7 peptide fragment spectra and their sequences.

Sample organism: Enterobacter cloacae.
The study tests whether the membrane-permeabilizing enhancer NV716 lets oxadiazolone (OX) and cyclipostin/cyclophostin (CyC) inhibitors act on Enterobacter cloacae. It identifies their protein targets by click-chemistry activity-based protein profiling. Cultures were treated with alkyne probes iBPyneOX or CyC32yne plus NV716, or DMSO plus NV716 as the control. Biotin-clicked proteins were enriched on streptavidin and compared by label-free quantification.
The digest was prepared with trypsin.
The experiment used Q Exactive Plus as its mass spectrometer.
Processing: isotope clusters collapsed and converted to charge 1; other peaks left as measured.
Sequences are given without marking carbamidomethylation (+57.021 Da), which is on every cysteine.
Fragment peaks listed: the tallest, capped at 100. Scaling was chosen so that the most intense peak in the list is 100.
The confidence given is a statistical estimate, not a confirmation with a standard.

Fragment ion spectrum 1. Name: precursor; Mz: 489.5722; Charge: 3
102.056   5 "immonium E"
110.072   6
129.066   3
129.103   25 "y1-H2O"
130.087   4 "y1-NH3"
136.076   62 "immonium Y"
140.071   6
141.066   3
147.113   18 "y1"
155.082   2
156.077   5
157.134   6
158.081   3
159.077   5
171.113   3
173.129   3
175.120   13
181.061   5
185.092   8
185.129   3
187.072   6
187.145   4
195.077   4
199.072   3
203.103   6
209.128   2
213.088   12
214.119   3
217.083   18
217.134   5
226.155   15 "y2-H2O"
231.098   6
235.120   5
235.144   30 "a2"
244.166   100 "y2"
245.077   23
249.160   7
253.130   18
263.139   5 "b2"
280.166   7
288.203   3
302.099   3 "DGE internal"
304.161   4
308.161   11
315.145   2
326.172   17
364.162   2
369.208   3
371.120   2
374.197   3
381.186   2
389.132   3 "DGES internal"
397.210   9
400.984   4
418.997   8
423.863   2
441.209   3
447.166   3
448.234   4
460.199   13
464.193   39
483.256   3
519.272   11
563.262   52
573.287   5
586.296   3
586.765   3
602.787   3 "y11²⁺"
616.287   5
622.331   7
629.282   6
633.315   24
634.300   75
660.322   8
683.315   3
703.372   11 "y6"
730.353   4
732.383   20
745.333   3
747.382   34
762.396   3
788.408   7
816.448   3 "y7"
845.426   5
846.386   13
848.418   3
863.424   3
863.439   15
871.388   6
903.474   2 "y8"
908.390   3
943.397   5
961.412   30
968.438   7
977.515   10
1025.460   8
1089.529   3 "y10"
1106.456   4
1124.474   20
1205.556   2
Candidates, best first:
* VYDGESLKDTDPK (99%)
Formula: C63H99N15O25 | Stretches of unproven order: V1-Y2, G4-E5, K8-D11

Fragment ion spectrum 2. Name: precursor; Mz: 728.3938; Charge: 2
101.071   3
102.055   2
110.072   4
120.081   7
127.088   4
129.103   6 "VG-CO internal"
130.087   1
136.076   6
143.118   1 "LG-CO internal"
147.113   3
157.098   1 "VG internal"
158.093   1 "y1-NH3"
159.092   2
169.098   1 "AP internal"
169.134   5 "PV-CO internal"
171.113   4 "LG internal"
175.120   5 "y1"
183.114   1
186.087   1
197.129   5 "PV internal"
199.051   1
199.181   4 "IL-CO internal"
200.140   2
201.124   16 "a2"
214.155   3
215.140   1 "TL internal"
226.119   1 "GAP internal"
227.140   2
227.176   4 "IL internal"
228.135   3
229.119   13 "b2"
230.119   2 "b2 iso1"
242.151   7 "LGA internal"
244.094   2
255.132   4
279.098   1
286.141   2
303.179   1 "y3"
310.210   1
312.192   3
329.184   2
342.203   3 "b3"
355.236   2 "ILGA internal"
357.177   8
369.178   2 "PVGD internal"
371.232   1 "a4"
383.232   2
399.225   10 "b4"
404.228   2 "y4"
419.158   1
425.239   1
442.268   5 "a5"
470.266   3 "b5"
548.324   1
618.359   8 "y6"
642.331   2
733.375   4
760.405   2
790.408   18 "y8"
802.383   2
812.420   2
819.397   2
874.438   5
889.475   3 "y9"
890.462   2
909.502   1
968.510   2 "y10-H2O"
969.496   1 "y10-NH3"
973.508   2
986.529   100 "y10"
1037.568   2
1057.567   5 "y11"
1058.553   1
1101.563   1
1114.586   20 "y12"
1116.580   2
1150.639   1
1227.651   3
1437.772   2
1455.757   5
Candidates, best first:
* DILGAPVGDTLTGAR (99%)
Formula: C62H106N18O22 | Stretches of unproven order: D1-I2, G8-D9, T10-L11, G13-A14

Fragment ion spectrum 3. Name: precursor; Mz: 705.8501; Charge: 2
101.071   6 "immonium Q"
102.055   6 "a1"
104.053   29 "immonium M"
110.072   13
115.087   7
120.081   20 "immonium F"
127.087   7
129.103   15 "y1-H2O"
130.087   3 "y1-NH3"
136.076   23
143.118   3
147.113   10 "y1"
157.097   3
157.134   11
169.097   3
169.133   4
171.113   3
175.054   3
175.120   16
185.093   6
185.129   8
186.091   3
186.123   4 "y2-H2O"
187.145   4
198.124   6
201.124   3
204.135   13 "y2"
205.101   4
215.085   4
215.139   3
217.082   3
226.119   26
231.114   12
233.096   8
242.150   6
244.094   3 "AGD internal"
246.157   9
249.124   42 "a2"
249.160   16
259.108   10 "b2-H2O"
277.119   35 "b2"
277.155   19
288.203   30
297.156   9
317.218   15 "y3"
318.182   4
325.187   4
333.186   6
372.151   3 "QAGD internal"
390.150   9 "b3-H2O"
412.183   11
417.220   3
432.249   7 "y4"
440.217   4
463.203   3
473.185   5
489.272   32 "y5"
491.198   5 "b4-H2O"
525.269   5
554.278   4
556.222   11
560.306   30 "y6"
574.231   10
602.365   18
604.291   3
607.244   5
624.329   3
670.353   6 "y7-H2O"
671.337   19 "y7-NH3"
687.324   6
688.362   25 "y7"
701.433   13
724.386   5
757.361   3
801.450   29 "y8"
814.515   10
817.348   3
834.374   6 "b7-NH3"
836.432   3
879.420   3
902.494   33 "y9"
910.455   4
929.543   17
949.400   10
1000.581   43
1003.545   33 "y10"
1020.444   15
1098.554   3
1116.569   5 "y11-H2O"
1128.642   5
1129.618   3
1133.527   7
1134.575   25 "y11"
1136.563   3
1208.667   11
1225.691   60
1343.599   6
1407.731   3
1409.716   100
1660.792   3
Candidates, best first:
* EFMTTLQAGDLGK (99%)
Formula: C61H99N15O21S | Protein: Ketol-acid reductoisomerase (NADP(+)) (ilvC, A0A7H8UBH1) | Residues: 434-446 | Stretches of unproven order: E1-F2

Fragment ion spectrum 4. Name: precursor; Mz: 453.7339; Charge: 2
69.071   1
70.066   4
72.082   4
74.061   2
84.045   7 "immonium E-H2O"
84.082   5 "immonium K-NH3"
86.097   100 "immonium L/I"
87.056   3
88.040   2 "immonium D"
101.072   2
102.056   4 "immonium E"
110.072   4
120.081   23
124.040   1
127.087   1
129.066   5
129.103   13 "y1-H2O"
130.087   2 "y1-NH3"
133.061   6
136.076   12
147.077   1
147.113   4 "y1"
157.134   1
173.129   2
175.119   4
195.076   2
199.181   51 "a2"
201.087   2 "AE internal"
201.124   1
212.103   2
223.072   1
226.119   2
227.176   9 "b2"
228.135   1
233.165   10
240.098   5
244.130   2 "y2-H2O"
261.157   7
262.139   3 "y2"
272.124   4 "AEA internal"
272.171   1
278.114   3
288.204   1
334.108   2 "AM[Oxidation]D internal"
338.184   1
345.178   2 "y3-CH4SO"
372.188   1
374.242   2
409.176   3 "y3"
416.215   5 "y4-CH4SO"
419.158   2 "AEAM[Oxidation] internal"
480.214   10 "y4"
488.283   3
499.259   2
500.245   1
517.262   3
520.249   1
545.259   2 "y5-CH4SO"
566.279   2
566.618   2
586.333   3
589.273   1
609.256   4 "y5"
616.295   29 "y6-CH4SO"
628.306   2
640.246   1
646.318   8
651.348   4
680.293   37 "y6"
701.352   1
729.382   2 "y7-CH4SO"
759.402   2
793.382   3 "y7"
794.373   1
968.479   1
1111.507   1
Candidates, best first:
* LIAEAM[Oxidation]DK (99%)
Formula: C38H67N9O14S | Stretches of unproven order: none

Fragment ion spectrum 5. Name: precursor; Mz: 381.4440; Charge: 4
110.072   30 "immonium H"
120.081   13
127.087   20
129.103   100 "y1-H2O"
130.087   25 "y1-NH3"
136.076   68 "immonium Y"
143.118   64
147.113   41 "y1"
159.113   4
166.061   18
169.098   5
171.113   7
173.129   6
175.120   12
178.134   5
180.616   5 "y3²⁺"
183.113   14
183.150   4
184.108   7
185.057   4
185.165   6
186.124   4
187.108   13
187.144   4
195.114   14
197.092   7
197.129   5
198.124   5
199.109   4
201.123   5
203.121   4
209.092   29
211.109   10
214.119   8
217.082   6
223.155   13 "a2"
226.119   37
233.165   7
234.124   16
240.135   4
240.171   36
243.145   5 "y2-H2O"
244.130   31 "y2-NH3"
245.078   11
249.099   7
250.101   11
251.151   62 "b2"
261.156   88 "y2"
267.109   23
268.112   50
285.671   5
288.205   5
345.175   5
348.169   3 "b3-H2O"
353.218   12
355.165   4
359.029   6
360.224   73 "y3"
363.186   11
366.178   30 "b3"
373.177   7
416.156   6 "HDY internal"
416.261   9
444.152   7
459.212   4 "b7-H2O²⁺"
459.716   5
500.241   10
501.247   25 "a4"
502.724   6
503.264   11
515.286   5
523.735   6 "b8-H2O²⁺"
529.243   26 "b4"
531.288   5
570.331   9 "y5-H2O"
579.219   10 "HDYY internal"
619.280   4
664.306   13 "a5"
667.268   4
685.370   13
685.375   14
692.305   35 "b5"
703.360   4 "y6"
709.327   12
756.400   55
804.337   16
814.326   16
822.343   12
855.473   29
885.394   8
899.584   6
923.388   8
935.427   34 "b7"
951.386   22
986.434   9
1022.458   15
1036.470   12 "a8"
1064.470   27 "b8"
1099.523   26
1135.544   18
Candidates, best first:
* LHDYYKDEVVNK (99%)
Formula: C69H103N17O22 | Protein: Large ribosomal subunit protein uL5 (rplE, A0A0U1PEY5) | Residues: 4-15 | Stretches of unproven order: L1-H2

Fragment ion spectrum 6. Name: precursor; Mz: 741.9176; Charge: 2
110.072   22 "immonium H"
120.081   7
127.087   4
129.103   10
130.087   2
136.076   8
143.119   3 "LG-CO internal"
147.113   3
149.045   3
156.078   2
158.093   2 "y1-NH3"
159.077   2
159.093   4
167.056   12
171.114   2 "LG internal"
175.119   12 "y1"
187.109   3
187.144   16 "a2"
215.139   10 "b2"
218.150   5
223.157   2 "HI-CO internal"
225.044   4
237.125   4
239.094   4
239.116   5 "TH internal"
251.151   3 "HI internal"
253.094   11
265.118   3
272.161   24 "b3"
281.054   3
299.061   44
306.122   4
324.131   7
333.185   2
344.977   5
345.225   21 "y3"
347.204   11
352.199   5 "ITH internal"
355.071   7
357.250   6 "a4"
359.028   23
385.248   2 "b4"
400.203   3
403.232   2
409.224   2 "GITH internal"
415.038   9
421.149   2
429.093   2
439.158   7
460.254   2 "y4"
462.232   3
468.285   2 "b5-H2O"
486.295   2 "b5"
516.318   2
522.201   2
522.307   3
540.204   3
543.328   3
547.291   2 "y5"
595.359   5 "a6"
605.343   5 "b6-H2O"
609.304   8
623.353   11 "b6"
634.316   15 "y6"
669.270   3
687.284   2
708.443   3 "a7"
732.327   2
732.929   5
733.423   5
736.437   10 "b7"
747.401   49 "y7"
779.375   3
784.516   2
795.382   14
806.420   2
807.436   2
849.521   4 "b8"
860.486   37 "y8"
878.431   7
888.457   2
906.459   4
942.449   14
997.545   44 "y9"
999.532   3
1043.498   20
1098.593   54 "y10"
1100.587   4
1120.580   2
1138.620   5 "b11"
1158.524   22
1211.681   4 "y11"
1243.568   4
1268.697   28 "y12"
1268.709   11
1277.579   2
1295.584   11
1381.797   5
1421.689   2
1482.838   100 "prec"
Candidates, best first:
* TLGITHIISSDLGR (99%)
Formula: C64H111N19O21 | Protein: Probable phosphoglycerate mutase GpmB (gpmB, A0A7H8U952) | Residues: 45-58 | Stretches of unproven order: T1-L2, L12-G13

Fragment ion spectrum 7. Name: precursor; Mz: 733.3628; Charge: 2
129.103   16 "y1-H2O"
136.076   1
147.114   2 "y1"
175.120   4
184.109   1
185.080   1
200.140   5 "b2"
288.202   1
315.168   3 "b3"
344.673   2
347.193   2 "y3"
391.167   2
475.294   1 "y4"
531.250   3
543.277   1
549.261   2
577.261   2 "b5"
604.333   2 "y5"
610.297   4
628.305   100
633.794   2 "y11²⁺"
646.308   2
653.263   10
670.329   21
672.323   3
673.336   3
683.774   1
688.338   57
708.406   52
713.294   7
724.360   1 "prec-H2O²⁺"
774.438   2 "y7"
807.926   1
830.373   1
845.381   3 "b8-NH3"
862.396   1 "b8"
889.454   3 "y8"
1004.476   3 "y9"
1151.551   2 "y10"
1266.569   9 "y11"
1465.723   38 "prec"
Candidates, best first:
* AKDFDDAVEKAEK (90%)
Formula: C63H100N16O24 | Stretches of unproven order: A1-K2, A7-V8, A11-E12